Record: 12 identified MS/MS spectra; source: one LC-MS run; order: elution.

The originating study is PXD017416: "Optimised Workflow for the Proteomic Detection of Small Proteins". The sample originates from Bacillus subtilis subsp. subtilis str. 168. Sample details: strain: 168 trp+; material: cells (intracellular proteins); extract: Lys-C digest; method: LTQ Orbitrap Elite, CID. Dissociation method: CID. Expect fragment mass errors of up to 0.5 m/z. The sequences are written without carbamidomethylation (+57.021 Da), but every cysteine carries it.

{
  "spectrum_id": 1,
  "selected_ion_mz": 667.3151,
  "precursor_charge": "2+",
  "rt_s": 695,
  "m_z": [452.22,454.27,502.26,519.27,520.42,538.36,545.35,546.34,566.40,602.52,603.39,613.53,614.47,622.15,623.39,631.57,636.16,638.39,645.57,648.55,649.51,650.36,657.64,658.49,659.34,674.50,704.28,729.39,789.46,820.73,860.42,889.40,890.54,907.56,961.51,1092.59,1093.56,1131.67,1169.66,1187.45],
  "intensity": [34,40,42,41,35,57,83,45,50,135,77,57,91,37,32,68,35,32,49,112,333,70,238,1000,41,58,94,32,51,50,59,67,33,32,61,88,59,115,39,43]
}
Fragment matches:
y4 or b5: 545.35
prec-H2O^2: 658.49
y5: 674.50
y7: 860.42
y8: 961.51
b10-H2O: 1169.66
Proposed peptide: ENETADERIEK
Confidence: high
Precursor mass error: -0.1 ppm
Taxon: Bacillus subtilis
Neutral mass: 1332.616 Da

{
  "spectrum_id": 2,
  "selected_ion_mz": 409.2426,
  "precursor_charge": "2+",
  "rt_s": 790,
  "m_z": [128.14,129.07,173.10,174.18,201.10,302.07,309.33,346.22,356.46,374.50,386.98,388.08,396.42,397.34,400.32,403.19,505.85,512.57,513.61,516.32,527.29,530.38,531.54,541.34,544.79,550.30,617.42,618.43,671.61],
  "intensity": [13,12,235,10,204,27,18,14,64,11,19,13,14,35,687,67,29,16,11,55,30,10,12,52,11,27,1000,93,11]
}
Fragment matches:
a2: 173.10
b2: 201.10
b3: 302.07
b4-H2O: 397.34
prec-H2O^2: 400.32
y5: 403.19
y6: 516.32
y7: 617.42
y7+i: 618.43
Proposed peptide: TVTIGGAAK
Confidence: high
Precursor mass error: +0.2 ppm
Taxon: Bacillus subtilis
Neutral mass: 816.471 Da

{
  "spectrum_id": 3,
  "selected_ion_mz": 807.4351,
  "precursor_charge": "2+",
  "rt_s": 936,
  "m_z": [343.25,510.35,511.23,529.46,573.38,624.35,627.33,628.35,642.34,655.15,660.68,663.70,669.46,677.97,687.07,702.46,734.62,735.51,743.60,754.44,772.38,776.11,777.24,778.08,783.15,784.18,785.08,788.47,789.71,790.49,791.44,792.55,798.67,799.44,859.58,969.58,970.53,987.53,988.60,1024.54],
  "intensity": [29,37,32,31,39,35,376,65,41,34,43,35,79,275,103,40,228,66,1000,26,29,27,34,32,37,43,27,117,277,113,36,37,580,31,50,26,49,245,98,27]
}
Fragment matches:
y5: 573.38
b5: 627.33
b5+i: 628.35
y6-H2O: 642.34
b12^2: 677.97
b13^2: 734.62
prec-H2O^2: 798.67
y9-H2O: 969.58
y9-NH3: 970.53
y9: 987.53
y9+i: 988.60
b9-NH3: 1024.54
Proposed peptide: LRELDRNGSPSEIK
Confidence: fairly high
Precursor mass error: +1.5 ppm
Taxon: Bacillus subtilis
Neutral mass: 1612.856 Da

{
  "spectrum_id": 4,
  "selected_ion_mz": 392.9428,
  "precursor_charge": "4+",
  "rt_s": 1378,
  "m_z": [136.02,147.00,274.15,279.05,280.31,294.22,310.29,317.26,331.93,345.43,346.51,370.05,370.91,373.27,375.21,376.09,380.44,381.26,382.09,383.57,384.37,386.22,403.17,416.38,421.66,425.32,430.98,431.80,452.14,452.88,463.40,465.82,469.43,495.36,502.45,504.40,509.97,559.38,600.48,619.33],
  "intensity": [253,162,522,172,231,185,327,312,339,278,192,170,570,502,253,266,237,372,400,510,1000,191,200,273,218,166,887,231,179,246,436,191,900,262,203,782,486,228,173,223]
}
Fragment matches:
imm. Y: 136.02
y1: 147.00
b2: 279.05
y6^2: 331.93
y3: 381.26
y7^2 or y10^3: 382.09
y4: 452.14
y12^3: 469.43
b9^2: 559.38
Proposed peptide: YDFEHNTPLAHPK
Confidence: high
Precursor mass error: +0.1 ppm
Taxon: Bacillus subtilis
Neutral mass: 1567.742 Da

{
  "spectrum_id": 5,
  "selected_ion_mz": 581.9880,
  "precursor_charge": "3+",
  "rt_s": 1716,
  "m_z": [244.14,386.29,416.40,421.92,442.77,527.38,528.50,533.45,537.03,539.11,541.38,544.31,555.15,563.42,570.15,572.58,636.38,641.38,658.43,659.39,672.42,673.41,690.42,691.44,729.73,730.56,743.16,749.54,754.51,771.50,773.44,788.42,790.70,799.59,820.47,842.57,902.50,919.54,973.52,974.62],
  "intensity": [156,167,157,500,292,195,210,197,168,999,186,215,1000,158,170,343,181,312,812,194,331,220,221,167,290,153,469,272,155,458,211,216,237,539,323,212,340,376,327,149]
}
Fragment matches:
y6^2: 386.29
y3: 416.40
y7^2: 421.92
b8-H2O^2: 442.77
y4-NH3: 527.38
y9^2: 537.03
y14^3: 539.11
b5: 541.38
y5-NH3: 641.38
y5: 658.43
y5+i: 659.39
b6: 672.42
b13^2: 743.16
y6-NH3: 754.51
y6: 771.50
b7: 773.44
b14-H2O^2: 790.70
b14^2: 799.59
y7: 842.57
b8: 902.50
b9: 973.52
b9+i: 974.62
Proposed peptide: ERLAAMTEALNQRIK
Confidence: high
Precursor mass error: -2.3 ppm
Taxon: Bacillus subtilis
Neutral mass: 1742.942 Da

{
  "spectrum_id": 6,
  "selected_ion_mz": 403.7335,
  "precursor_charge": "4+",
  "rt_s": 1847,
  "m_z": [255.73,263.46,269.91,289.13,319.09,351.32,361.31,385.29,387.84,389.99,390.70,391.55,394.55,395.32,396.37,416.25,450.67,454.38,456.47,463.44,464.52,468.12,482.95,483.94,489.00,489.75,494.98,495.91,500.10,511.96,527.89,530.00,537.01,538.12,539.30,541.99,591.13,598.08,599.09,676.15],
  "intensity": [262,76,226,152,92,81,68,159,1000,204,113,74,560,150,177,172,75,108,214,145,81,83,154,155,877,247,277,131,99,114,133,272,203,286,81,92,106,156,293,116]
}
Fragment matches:
y3: 319.09
b5^2: 351.32
y4: 416.25
y8^2: 456.47
y9^2: 530.00
b9^2: 599.09
b11^2: 676.15
Proposed peptide: IRM[Oxidation]HFIRILPGDK
Confidence: high
Precursor mass error: -1.9 ppm
Taxon: Bacillus subtilis
Neutral mass: 1610.905 Da

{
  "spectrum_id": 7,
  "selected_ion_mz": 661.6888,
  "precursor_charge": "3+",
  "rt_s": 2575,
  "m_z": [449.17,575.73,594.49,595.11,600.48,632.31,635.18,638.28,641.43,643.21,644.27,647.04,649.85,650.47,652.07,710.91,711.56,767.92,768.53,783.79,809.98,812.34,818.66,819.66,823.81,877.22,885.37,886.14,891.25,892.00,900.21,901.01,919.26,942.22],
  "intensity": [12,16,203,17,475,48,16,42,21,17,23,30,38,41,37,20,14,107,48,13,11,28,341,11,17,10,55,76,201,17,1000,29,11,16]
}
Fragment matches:
y15-H2O^3: 594.49
y15^3: 600.48
y5: 644.27
y11^2: 647.04
y12^2: 710.91
y13^2: 767.92
y14^2: 818.66
y15-H2O^2: 891.25
y15^2: 900.21
Proposed peptide: ALYTNQFTLSEALERVK
Confidence: fairly high
Precursor mass error: -1.4 ppm
Taxon: Bacillus subtilis
Neutral mass: 1982.045 Da

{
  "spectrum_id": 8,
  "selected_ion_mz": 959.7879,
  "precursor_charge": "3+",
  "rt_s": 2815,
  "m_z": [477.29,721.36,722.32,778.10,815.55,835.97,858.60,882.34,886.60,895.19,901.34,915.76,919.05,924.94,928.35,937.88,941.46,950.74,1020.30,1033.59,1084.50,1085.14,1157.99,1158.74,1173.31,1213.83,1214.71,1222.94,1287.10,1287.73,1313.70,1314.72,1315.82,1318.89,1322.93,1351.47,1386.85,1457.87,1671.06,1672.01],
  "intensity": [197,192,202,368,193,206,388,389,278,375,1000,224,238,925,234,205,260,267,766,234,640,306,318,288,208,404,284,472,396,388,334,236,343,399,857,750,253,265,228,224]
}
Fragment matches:
b21^3: 815.55
b22^3: 858.60
b23^3: 882.34
b24^3: 901.34
b16-H2O^2 or b25-H2O^3: 919.05
b25^3: 924.94
b16^2: 928.35
b18^2: 1020.30
b19^2: 1084.50
b20^2: 1157.99
b21-H2O^2: 1213.83
b21^2: 1222.94
b22^2: 1287.10
b23-H2O^2: 1313.70
y24^2: 1318.89
b23^2: 1322.93
b24^2: 1351.47
b25^2: 1386.85
Proposed peptide: IQDAVLNEYHRLGDTEALEFEEAGAS
Confidence: fairly high
Precursor mass error: -1.6 ppm
Taxon: Bacillus subtilis
Neutral mass: 2876.342 Da

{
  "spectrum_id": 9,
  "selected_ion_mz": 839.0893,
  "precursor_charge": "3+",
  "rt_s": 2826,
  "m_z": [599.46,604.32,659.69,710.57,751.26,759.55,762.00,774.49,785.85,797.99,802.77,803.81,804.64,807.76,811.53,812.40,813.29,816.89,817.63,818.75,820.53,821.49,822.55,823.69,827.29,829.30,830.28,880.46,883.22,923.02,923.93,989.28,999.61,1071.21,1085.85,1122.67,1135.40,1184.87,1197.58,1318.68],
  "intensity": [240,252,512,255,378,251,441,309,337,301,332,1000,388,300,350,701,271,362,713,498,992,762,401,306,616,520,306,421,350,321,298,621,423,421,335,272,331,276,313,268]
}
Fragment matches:
b10^2: 599.46
y5: 604.32
y11^2: 659.69
y12^2: 710.57
y6: 751.26
b13^2: 762.00
b7: 811.53
y7: 880.46
b15^2: 883.22
b18^2: 1071.21
y18^2: 1085.85
y9: 1122.67
y19^2: 1135.40
b20^2: 1184.87
b10: 1197.58
y11: 1318.68
Proposed peptide: VFVNM[Oxidation]FGRETPVELEFTQIDK
Confidence: high
Precursor mass error: -0.2 ppm
Taxon: Bacillus subtilis
Neutral mass: 2514.246 Da

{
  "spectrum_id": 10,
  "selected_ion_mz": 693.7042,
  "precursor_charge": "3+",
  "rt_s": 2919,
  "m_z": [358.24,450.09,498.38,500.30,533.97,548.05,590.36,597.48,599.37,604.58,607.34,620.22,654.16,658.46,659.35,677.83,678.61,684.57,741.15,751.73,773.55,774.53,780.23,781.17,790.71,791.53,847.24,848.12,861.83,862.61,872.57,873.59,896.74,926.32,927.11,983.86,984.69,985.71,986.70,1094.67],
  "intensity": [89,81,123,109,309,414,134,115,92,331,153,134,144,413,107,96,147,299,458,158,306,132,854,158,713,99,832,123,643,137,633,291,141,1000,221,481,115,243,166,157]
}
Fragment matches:
b3: 358.24
b8^2: 498.38
b9^2: 548.05
b10^2: 604.58
b11^2: 654.16
y6: 658.46
y6+i: 659.35
y13^2: 751.73
y7: 773.55
y7+i: 774.53
y14^2: 780.23
y15^2: 861.83
y8: 872.57
y8+i: 873.59
y16^2: 926.32
y17^2: 983.86
y9: 985.71
y9+i: 986.70
b9: 1094.67
Proposed peptide: IDEYGFNRVIVDPVMIAK
Confidence: high
Precursor mass error: +1.8 ppm
Taxon: Bacillus subtilis
Neutral mass: 2078.091 Da

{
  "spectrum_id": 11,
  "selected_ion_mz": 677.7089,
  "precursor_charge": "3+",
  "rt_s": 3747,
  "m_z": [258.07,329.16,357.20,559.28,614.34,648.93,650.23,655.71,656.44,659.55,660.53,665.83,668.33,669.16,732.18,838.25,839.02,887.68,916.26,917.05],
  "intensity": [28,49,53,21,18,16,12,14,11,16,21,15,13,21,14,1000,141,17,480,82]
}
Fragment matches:
b3: 258.07
a4: 329.16
b4: 357.20
y15^3: 559.28
y15^2: 838.25
y17^2: 916.26
Proposed peptide: SLGVPDAAARLYSVLEELK
Confidence: fairly high
Precursor mass error: +0.0 ppm
Taxon: Bacillus subtilis
Neutral mass: 2030.105 Da

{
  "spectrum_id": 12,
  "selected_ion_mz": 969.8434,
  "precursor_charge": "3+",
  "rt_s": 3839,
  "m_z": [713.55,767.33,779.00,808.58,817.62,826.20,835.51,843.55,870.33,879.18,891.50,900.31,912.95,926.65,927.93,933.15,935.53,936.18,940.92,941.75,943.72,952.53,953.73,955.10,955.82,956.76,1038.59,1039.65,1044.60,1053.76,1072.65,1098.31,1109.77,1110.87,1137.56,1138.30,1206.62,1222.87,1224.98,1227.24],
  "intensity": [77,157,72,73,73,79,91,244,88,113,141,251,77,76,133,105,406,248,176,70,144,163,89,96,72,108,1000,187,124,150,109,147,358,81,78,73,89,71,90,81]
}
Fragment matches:
b8: 713.55
b9-H2O: 808.58
b17^2: 843.55
b18^2: 900.31
b19-H2O^2: 926.65
b19^2: 935.53
y9: 1038.59
y9+i: 1039.65
b11: 1053.76
y20^2: 1098.31
y10: 1109.77
y10+i: 1110.87
y11: 1222.87
Proposed peptide: VIDAGASVINLPDTVGYLAPAEYGNIFK
Confidence: fairly high
Precursor mass error: +0.6 ppm
Taxon: Bacillus subtilis
Neutral mass: 2906.508 Da